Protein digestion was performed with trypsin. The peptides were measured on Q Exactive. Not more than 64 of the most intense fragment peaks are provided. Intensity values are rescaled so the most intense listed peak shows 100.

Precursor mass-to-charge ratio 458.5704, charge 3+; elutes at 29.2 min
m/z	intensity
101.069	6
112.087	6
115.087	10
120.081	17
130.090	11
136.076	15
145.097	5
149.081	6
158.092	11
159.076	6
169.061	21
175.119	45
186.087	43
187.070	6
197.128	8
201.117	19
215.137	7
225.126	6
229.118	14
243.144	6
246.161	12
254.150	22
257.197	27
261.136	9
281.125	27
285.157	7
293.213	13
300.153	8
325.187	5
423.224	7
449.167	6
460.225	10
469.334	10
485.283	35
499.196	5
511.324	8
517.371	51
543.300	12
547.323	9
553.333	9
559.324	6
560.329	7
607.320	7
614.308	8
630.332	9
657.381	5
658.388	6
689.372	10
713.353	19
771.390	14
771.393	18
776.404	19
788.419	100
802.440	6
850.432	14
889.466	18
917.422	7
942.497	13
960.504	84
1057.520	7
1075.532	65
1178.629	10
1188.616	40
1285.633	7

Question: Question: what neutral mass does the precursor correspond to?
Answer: It is 1372.689 Da, since (m/z − 1.00728) × 3 gives that value.

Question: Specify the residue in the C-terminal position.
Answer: Arginine, written R.

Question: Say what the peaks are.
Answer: 788.419 is y7; 960.504 is y9; 1075.532 is y10; 175.119 is y1; 186.087 is b2; 1188.616 is y11; 169.061 is b2-NH3; 201.117 is y3-NH3++; 889.466 is y8; 771.393 is y7-NH3; 229.118 is int(LD); 942.497 is y9-H2O; 543.300 is y5-NH3; 158.092 is a2; 300.153 is int(LDA); 614.308 is int(PMAASR); 1057.520 is y10-H2O; 560.329 is y5; 1285.633 is y12-NH3; 187.070 is int(DA); 159.076 is int(AS); 112.087 is immonium R-NH3

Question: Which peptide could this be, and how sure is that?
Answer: ANLDATPMAASRR
Confidence: 0.99
Also possible: none close

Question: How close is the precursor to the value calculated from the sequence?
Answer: The calculated value is m/z 458.5700, and the resulting error is +0.9 ppm.

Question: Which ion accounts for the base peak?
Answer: Ion: y7. m/z: 788.419. Corresponds to the last 7 residues (PMAASRR), charge 1+.